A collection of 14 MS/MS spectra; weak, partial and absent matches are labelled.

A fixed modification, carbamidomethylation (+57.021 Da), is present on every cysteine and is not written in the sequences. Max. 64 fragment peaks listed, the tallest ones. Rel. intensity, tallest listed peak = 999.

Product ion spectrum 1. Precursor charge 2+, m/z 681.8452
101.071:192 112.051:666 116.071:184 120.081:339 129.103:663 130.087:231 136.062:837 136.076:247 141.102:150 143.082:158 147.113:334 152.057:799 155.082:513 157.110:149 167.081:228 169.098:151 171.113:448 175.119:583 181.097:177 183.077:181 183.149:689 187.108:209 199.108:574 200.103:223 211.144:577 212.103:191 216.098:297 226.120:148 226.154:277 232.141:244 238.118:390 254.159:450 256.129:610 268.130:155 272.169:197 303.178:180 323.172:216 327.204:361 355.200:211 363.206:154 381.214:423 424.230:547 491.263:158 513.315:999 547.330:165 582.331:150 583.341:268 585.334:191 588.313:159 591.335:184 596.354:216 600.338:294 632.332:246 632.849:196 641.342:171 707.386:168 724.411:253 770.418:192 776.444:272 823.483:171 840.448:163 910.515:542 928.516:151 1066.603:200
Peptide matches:
- TPGVSVQT(+79.97)PLAGR (confidence 99%)
PTMs: phosphorylation on T8 | Explained intensity: 34% | Protein: DASH complex subunit ASK1 (NCU05280, Q7S8K5) | Order not shown by the fragments: T1-P2, S5-T8, P9-L10
Annotation:
513.315 → y5
256.129 → b3
175.119 → y1
199.108 → b2
910.515 → y9-H3PO4
171.113 → a2
238.118 → b3-H2O
327.204 → a4
724.411 → y7-H3PO4
232.141 → y2
596.354 → y6-H3PO4
355.200 → b4
1066.603 → y11-H3PO4
632.849 → p-H3PO4^2+
101.071 → Q immonium
303.178 → y3
181.097 → b2-H2O
823.483 → y8-H3PO4
582.331 → y12-H3PO4^2+
157.110 → y1-H2O

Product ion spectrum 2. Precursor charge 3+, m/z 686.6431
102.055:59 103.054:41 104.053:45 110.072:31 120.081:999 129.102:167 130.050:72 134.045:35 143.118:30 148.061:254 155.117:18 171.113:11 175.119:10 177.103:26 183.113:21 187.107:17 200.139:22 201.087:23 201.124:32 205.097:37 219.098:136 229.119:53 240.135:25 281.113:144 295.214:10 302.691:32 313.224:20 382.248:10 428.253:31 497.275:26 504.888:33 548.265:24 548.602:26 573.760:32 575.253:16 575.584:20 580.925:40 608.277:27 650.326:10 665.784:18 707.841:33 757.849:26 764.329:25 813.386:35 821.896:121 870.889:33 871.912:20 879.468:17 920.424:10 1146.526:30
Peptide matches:
- KAIDS(+79.97)PERPAHDDLDVAE (confidence 99%)
PTMs: phosphorylation on S5 | Explained intensity: 31% | Protein: RRM domain-containing protein (NCU03990, V5INA7) | Order not shown by the fragments: K1-A2, S5-D15
Annotation:
148.061 → y1
219.098 → y2
821.896 → b15-H3PO4^2+
130.050 → y1-H2O
102.055 → E immonium
707.841 → b13-H3PO4^2+
870.889 → b15^2+
110.072 → H immonium
428.253 → b4
497.275 → b5-H3PO4
201.087 → y2-H2O
200.139 → b2
183.113 → b2-NH3
313.224 → b3
879.468 → b8-H3PO4
920.424 → b16^2+
650.326 → b12-H3PO4^2+
295.214 → b3-H2O

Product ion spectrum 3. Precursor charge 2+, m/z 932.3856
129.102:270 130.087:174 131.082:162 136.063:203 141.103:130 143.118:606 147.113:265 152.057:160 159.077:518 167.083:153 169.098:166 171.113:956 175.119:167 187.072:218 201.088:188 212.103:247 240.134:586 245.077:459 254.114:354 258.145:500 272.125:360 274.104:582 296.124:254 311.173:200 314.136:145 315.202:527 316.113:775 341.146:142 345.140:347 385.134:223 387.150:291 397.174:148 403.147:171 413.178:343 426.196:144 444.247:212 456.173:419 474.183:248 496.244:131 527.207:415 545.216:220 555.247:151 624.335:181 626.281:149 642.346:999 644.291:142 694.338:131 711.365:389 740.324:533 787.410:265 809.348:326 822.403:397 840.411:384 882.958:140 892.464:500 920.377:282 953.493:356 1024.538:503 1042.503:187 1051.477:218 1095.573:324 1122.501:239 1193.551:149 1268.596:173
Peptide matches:
- VASADEAALES(+79.97)PTES(+79.97)VK (confidence 98%)
PTMs: phosphorylation on S11 and phosphorylation on S15 | Explained intensity: 53% | Protein: Uncharacterized protein (NCU02080, Q7SEY4) | Order not shown by the fragments: V1-A2, A4-A7, A8-S11, P12-E14, S15-V16
Annotation:
642.346 → y6-H3PO4
171.113 → b2
316.113 → int. ADE
143.118 → a2
240.134 → b3-H2O
274.104 → int. SAD
740.324 → y6
315.202 → y3-H3PO4
258.145 → b3
272.125 → int. EAA
254.114 → int. EAA-H2O
345.140 → int. ASAD
413.178 → y3
809.348 → y7-H3PO4
387.150 → int. ADEA
129.102 → y1-H2O
147.113 → y1
1122.501 → y10-H3PO4
1051.477 → y9-H3PO4
444.247 → y4-H3PO4
311.173 → b4-H2O
130.087 → y1-NH3
403.147 → int. SADE
555.247 → b6-H2O
626.281 → b7-H2O
1193.551 → y11-H3PO4
426.196 → b5-H2O
644.291 → b7

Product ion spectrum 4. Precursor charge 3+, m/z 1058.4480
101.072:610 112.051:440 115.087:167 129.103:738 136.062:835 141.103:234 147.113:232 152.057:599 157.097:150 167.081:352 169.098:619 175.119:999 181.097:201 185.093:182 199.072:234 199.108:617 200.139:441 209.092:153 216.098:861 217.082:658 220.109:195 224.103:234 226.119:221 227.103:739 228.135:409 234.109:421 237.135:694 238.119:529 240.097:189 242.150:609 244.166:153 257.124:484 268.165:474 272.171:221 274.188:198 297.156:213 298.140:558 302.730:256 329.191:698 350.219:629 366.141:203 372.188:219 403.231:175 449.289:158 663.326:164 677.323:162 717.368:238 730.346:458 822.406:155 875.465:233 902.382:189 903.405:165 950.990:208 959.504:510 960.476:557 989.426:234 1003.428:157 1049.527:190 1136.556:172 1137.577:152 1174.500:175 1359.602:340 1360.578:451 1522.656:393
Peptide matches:
- VHLVGDS(+79.97)NSNSGSAS(+79.97)PAPEASSSSATGGIQNK (confidence 25%)
- VHLVGDSNS(+79.97)NSGSAS(+79.97)PAPEASSSSATGGIQNK (confidence 20%)
- VHLVGDSNSNS(+79.97)GSAS(+79.97)PAPEASSSSATGGIQNK (confidence 10%)
- VHLVGDSNSNSGS(+79.97)AS(+79.97)PAPEASSSSATGGIQNK (confidence 10%)
Annotation (top candidate):
129.103 → y1-H2O
237.135 → b2
350.219 → b3
101.072 → Q immonium
989.426 → b9
875.465 → y9
147.113 → y1
372.188 → y3-NH3
1049.527 → y11
902.382 → b8
1136.556 → y12
449.289 → b4

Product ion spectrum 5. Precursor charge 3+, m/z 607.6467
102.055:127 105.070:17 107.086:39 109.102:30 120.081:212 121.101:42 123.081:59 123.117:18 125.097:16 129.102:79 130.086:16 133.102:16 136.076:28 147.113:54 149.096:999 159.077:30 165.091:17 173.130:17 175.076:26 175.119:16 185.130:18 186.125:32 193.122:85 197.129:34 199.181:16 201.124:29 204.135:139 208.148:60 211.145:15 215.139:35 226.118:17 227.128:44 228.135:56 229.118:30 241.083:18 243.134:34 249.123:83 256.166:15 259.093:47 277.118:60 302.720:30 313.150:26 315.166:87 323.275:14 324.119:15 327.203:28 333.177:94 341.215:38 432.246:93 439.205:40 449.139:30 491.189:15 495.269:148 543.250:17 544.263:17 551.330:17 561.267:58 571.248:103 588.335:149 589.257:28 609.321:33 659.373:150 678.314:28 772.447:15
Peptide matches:
- FESAATALEEIAGVVEGK (confidence 99%)
PTMs: none | Explained intensity: 38% | Protein: Nucleolar protein 58 (nop-58, Q8X066) | Order not shown by the fragments: F1-E2, S3-A7, L8-I11, G13-V14
Annotation:
120.081 → F immonium
659.373 → y7
588.335 → y6
204.135 → y2
102.055 → E immonium
333.177 → y3
432.246 → y4
315.166 → y3-H2O
249.123 → a2
129.102 → y1-H2O
277.118 → b2
228.135 → int. AGV
147.113 → y1
186.125 → y2-H2O
327.203 → int. AGVV
589.257 → b6-H2O
678.314 → b7
130.086 → y1-NH3
256.166 → int. GVV

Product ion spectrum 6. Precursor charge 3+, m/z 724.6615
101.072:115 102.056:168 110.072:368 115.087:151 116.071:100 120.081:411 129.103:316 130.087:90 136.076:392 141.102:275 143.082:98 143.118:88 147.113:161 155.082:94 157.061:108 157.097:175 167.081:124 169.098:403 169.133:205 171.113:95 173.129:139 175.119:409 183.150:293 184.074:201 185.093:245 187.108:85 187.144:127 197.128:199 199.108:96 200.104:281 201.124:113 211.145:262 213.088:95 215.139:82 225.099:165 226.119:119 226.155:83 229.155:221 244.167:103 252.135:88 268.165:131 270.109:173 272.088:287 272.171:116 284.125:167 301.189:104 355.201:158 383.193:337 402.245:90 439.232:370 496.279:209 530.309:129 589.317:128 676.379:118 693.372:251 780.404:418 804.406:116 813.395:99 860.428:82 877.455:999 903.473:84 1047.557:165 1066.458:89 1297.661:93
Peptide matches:
- SS(+79.97)DPALSHSYGLPSYQNLR (confidence 45%)
- S(+79.97)SDPALSHSYGLPSYQNLR (confidence 25%)
- SSDPALS(+79.97)HSYGLPSYQNLR (confidence 25%)
Protein: sn-1-specific diacylglycerol lipase (NCU01901, Q7SHA5)
Annotation (top candidate):
877.455 → y7
780.404 → y6
175.119 → y1
136.076 → Y immonium
439.232 → y7^2+
110.072 → H immonium
272.088 → b3-H3PO4
693.372 → y5
284.125 → int. DPA
1047.557 → y9
355.201 → int. GLPS
268.165 → int. GLP
530.309 → y4
101.072 → Q immonium
157.061 → b2-H3PO4
1297.661 → y11
402.245 → y3
860.428 → y7-NH3

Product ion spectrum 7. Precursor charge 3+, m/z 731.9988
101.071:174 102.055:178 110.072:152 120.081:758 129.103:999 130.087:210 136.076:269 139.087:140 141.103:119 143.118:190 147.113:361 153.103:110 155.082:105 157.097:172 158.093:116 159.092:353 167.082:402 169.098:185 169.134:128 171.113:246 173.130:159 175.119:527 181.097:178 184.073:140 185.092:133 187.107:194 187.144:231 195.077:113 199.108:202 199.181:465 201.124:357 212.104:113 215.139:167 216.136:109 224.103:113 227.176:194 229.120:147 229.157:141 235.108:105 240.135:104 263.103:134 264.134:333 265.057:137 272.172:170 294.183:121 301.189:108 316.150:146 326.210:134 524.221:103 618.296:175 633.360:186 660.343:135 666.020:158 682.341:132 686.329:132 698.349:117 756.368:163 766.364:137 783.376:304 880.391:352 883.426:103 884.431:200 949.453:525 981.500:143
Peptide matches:
- FDLSPTGTGSALPS(+79.97)PGQYYR (confidence 90%)
PTMs: phosphorylation on S14 | Explained intensity: 25% | Protein: DH domain-containing protein (NCU10282, A7UW66) | Order not shown by the fragments: F1-D2, L3-L12, P13-S14, G16-Y19
Annotation:
120.081 → F immonium
175.119 → y1
949.453 → y8-H3PO4
783.376 → y6
136.076 → Y immonium
101.071 → Q immonium
316.150 → int. DLS
766.364 → y6-NH3
263.103 → b2
686.329 → y5
158.093 → y1-NH3
235.108 → a2
524.221 → y8^2+

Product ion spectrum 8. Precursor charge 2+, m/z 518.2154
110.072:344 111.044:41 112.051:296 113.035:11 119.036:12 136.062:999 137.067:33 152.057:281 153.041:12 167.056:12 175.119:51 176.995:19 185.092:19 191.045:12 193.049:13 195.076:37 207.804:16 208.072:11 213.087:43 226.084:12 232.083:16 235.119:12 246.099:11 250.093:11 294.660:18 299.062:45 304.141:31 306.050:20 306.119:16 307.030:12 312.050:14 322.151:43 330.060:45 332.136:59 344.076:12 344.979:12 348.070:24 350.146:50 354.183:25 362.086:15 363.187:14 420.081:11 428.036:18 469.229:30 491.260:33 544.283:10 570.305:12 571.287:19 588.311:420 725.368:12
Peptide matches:
- (+42.01)-S(+79.97)THPGSTAR (confidence 65%)
- (+42.01)-ST(+79.97)HPGSTAR (confidence 35%)
Protein: Mitochondrial ribosomal protein subunit S4 (NCU10311, A7UXE7)
Annotation (top candidate):
588.311 → y6
110.072 → H immonium
175.119 → y1
350.146 → b3-H3PO4
213.087 → b2-H3PO4
491.260 → y5
469.229 → p-H3PO4^2+
354.183 → y7-H2O^2+
571.287 → y6-NH3
294.660 → y6^2+
363.187 → y7^2+
570.305 → y6-H2O
725.368 → y7

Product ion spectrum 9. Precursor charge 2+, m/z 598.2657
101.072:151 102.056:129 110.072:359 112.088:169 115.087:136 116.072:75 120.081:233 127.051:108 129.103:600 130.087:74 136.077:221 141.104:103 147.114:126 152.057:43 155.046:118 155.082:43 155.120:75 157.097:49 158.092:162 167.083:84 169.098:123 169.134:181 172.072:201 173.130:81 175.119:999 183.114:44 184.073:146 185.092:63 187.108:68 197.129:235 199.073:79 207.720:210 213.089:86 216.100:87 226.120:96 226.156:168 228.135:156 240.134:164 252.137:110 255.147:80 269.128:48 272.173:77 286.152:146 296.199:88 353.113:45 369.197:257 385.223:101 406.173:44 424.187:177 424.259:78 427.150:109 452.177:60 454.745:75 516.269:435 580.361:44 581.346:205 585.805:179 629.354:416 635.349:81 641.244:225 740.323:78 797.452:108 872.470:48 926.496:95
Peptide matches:
- GNES(+79.97)VLFGHR (confidence 99%)
PTMs: phosphorylation on S4 | Explained intensity: 38% | Protein: Phosphoserine phosphatase (NCU06554, Q1K8F2) | Order not shown by the fragments: G1-N2, E3-V5, G8-H9
Annotation:
175.119 → y1
516.269 → y4
629.354 → y5
110.072 → H immonium
369.197 → y3
120.081 → F immonium
172.072 → b2
112.088 → R-NH3 immonium
158.092 → y1-NH3
102.056 → E immonium
155.046 → b2-NH3
797.452 → y7-H3PO4
926.496 → y8-H3PO4

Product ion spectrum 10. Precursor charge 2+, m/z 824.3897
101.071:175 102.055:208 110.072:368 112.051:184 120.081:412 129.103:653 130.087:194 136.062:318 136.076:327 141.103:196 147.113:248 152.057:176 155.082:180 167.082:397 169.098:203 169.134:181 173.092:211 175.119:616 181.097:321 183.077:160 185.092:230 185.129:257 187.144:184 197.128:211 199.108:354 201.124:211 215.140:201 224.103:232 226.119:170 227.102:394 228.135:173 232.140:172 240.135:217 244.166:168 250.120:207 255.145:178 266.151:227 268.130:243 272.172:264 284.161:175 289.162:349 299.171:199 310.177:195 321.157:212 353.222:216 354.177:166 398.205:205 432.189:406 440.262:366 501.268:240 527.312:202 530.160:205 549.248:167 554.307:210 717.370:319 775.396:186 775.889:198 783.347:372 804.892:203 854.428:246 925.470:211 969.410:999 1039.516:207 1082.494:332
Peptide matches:
- S(+79.97)TLNLNAHYNPAPR (confidence 60%)
- ST(+79.97)LNLNAHYNPAPR (confidence 30%)
Protein: Serine/threonine protein kinase (ptk-2, Q7SDZ6)
Annotation (top candidate):
175.119 → y1
110.072 → H immonium
440.262 → y4
136.076 → Y immonium
717.370 → y6
272.172 → y2
854.428 → y7
266.151 → int. PAP
925.470 → y8
554.307 → y5
1039.516 → y9
398.205 → b4-H3PO4
299.171 → int. LNA
775.396 → p-H3PO4^2+
255.145 → y2-NH3
284.161 → b3-H3PO4

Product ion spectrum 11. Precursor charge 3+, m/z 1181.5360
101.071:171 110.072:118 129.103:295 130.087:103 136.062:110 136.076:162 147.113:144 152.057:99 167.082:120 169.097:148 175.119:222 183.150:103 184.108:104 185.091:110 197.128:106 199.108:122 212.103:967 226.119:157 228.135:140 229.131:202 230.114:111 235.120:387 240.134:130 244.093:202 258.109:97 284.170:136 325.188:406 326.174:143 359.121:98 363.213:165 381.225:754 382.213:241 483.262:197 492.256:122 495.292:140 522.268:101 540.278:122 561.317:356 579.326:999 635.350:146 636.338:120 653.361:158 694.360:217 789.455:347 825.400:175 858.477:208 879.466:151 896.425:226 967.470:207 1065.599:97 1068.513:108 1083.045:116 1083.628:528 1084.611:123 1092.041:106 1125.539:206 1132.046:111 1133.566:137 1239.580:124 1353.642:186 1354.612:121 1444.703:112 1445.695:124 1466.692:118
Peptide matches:
- ASPNLGIGSVT(+79.97)GDGAQDQDAAALNNGTAAMDPTPHK (confidence 50%)
- ASPNLGIGS(+79.97)VTGDGAQDQDAAALNNGTAAMDPTPHK (confidence 40%)
Protein: Uncharacterized protein (NCU07416, V5IQW0)
Annotation (top candidate):
579.326 → y5
212.103 → int. PN
381.225 → y3
325.188 → int. PNL
235.120 → int. PH
561.317 → y5-H2O
129.103 → y1-H2O
896.425 → y8
694.360 → y6
967.470 → y9
1125.539 → y11
244.093 → int. QD
483.262 → b5
1353.642 → y13
825.400 → y7
101.071 → Q immonium
363.213 → y3-H2O
653.361 → b7
879.466 → b10-NH3
635.350 → b7-H2O
147.113 → y1
228.135 → a3
495.292 → int. PNLGI
284.170 → y2
1239.580 → y12
199.108 → int. PT
540.278 → b6
636.338 → b7-NH3
167.082 → int. SP-H2O
110.072 → H immonium
1466.692 → y14
230.114 → int. GTA
185.091 → int. SP
1068.513 → y10
184.108 → int. PN-CO
130.087 → y1-NH3
522.268 → b6-H2O
359.121 → int. DQD
258.109 → int. DAA

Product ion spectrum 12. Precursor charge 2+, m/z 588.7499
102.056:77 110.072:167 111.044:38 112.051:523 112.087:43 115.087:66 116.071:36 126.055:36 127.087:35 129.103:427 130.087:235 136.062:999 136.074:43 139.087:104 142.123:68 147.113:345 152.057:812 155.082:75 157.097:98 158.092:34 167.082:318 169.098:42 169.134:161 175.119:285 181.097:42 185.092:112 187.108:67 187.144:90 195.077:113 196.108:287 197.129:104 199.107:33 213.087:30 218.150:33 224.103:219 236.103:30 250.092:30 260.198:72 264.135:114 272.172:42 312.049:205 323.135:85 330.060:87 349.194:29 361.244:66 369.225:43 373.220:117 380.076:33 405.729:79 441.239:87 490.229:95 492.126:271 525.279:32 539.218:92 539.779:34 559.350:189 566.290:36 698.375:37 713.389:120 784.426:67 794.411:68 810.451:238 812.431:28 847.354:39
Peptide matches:
- VPS(+79.97)SS(+79.97)PTTIK (confidence 50%)
- VPSS(+79.97)S(+79.97)PTTIK (confidence 25%)
- VPS(+79.97)S(+79.97)SPTTIK (confidence 25%)
Protein: INO80 complex subunit B-like conserved region domain-containing protein (NCU01534, V5INN8)
Annotation (top candidate):
129.103 → y1-H2O
147.113 → y1
130.087 → y1-NH3
559.350 → y5
169.134 → a2
197.129 → b2
490.229 → y9-H3PO4^2+
539.218 → y9^2+
260.198 → y2
361.244 → y3

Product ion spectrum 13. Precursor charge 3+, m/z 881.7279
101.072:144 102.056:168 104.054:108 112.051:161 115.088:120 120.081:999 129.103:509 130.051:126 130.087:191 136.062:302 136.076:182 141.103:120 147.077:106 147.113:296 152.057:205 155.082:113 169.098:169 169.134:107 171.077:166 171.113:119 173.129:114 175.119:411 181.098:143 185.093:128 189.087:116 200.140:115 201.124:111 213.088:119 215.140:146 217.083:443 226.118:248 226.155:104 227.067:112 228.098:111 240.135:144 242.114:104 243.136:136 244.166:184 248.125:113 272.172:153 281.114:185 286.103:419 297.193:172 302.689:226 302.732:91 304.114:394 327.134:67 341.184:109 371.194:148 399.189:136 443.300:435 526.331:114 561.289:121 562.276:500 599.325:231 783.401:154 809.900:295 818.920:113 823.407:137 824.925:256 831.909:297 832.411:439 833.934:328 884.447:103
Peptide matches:
- TDSLPTPKDEPS(+79.97)LEEAQTT(+79.97)PAKK (confidence 40%)
- TDSLPTPKDEPSLEEAQT(+79.97)T(+79.97)PAKK (confidence 35%)
- TDSLPT(+79.97)PKDEPSLEEAQTT(+79.97)PAKK (confidence 10%)
Protein: Bromodomain protein-3 (bdp-3, V5IPQ4)
Annotation (top candidate):
129.103 → y1-H2O
217.083 → b2
443.300 → y4
286.103 → b3-H2O
304.114 → b3
147.113 → y1
599.325 → y11-H3PO4^2+
130.087 → y1-NH3
297.193 → int. PAK
102.056 → E immonium
101.072 → Q immonium
823.407 → b8-NH3
399.189 → b4-H2O
189.087 → a2
526.331 → y5-H3PO4
341.184 → int. PKD

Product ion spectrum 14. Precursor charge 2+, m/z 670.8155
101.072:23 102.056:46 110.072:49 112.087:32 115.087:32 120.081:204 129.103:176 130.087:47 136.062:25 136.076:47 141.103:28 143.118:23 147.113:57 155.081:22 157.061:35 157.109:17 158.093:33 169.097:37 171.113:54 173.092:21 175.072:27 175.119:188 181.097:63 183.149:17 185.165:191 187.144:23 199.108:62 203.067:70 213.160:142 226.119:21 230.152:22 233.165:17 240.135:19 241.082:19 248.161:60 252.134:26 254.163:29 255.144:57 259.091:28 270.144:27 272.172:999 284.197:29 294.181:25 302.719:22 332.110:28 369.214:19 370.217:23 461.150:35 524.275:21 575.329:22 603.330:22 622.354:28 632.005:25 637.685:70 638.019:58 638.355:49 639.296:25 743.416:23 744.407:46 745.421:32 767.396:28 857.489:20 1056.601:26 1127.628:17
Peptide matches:
- SDEEIKDFETK (confidence 99%)
PTMs: none | Explained intensity: 22% | Protein: Translationally-controlled tumor protein homolog (NCU06464, Q7RYV5) | Order not shown by the fragments: S1-D2, F8-E9
Annotation:
120.081 → F immonium
129.103 → y1-H2O
203.067 → b2
248.161 → y2
147.113 → y1
130.087 → y1-NH3
102.056 → E immonium
461.150 → b4
332.110 → b3
767.396 → y6
175.072 → a2
639.296 → y5
230.152 → y2-H2O
524.275 → y4

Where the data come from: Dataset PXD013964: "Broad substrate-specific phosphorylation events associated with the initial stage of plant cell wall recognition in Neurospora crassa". The specimen is from Neurospora crassa. Enzymatic digestion was performed using trypsin. These spectra were measured on Q Exactive.